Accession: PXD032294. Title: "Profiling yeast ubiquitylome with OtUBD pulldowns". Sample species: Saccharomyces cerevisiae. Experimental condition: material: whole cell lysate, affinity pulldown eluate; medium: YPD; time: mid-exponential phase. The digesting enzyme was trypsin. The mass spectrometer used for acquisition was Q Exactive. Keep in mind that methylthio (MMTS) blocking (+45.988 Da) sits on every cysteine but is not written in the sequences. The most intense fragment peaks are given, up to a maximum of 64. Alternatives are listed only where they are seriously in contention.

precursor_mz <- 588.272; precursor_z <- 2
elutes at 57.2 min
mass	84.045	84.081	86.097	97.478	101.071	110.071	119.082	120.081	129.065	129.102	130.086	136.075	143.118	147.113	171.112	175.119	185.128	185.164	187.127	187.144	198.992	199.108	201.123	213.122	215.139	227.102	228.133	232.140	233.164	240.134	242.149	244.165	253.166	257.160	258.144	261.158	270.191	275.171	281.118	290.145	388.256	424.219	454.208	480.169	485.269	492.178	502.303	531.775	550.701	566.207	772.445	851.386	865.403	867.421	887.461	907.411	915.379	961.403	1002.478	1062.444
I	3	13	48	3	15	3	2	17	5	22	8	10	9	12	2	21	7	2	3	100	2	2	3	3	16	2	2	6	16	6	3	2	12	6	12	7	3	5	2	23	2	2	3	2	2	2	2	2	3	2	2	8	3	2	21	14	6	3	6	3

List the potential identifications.
* LFTNM(ox)EYNK (0.98)

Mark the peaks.
  147.113 y1
  424.219 y3
  1062.444 y8
  261.158 b2
  915.379 b7
  129.102 y1-H2O
  130.086 y1-NH3
  851.386 y7-CH4SO
  233.164 a2
  84.045 immonium E-H2O
  84.081 immonium K-NH3
  86.097 immonium L/I
  120.081 immonium F
  136.075 immonium Y

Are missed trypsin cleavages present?
It has none.